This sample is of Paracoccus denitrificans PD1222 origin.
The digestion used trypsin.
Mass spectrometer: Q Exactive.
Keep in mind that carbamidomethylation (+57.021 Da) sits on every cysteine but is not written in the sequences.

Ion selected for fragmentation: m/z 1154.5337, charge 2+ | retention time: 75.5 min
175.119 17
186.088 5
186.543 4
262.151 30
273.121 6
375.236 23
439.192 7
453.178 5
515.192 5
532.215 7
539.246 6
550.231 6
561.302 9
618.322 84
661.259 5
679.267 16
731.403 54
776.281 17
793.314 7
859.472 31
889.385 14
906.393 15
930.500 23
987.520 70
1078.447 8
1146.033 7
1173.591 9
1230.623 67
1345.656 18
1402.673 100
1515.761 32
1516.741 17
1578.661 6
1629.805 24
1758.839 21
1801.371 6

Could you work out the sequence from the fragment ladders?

The neutral mass calculated from the precursor m/z 1154.5337 and charge 2+ is 2307.053 Da.

From the C-terminus, the y series, with water plus one proton (19.018) as its origin:
y1 175.119: +156.101 = R
y2 262.151: +87.032 = S
y3 375.236: +113.085 = L/I
y? 561.302: +186.066 = a mass that would fit W, or A + D, or E + G
y? 618.322: +57.020 = G
y? 731.403: +113.081 = L/I
y? 859.472: +128.069 = Q
y? 930.500: +71.028 = A
y? 987.520: +57.020 = G
y? 1173.591: +186.071 = W
y? 1230.623: +57.032 = G
y? 1345.656: +115.033 = D
y? 1402.673: +57.017 = G
y? 1515.761: +113.088 = L/I
y? 1629.805: +114.044 = N
y? 1758.839: +129.034 = E
Between the last y ion and the whole peptide (MH+): 549.22 = a gap that this step does not resolve

Reading the b ions from the N-terminus, with a proton (1.007) as the start:
b? 550.231: +549.224 = a gap that this step does not resolve
b? 679.267: +129.036 = E
b? 793.314: +114.047 = N
b? 906.393: +113.079 = L/I
b? 1078.447: +172.054 = a mass that would fit D + G

What the steps support is [549.224 Da]ENLGDGWGAQLG[186.066 Da]LSR; they leave the rest open. L stands for leucine or isoleucine, which have the same mass.

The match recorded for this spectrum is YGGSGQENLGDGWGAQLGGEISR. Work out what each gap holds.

The gap of 549.224 is YGGSGQ, calculated 549.218.
The gap of 186.066 is GE, calculated 186.064.
Total: 2307.052 Da calculated, 2307.053 Da from the precursor.

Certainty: 0.99
Fragment annotation:
  175.119 y1
  186.088 internal-GQ
  262.151 y2
  273.121 internal-SGQ
  375.236 y3
  532.215 b6-H2O
  550.231 b6
  561.302 y5
  618.322 y6
  661.259 b7-H2O
  679.267 b7
  731.403 y7
  776.281 b8-NH3
  793.314 b8
  859.472 y8
  889.385 b9-NH3
  906.393 b9
  930.500 y9
  987.520 y10
  1078.447 b11
  1146.033 prec-NH3 2+
  1173.591 y11
  1230.623 y12
  1345.656 y13
  1402.673 y14
  1515.761 y15
  1629.805 y16
  1758.839 y17